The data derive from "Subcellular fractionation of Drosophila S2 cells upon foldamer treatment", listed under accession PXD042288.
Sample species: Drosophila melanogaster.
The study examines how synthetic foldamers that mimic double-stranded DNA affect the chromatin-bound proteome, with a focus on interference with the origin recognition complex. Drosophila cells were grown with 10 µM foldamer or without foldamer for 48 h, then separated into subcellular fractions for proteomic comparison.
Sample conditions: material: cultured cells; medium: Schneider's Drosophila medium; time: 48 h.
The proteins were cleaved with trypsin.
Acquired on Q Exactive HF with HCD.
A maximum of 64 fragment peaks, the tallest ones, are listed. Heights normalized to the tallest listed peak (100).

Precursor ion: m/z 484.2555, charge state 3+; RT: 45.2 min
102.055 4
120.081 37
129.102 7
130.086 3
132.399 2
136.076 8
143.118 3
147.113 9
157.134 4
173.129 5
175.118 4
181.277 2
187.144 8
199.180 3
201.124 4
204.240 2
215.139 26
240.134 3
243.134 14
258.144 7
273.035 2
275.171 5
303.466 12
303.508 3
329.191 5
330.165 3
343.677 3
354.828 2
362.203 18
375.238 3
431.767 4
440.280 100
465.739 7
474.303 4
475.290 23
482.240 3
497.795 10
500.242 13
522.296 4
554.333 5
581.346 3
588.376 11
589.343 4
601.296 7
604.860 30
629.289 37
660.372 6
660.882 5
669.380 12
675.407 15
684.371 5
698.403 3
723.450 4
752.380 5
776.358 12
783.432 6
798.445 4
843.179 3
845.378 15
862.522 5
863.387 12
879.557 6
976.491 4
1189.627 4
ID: ERVDEFSLLSQK [near certain, 99%]
Modifications: none
Elemental formula: C63H103N17O22
Calculated monoisotopic mass: 1449.7464 Da
Mass error: -1.2 ppm
Intensity explained: 40%
Backbone bonds with an ion: 8 of 11
From protein: HL08109p (Acaa, Q9VL70)
Protein positions: 179-190
Organism: Drosophila melanogaster
Measured neutral mass: 1449.745 Da
Order not shown by the fragments: E1-D4
Fragment matches: {"147.113": "y1", "275.171": "y2", "362.203": "y3", "475.290": "y4", "588.376": "y5", "675.407": "y6", "500.242": "b4", "629.289": "b5", "776.358": "b6", "863.387": "b7", "976.491": "b8", "129.102": "y1-18", "130.086": "y1-17", "258.144": "y2-17", "482.240": "b4-18", "845.378": "b7-18", "102.055": "a1", "601.296": "a5", "120.081": "immonium F"}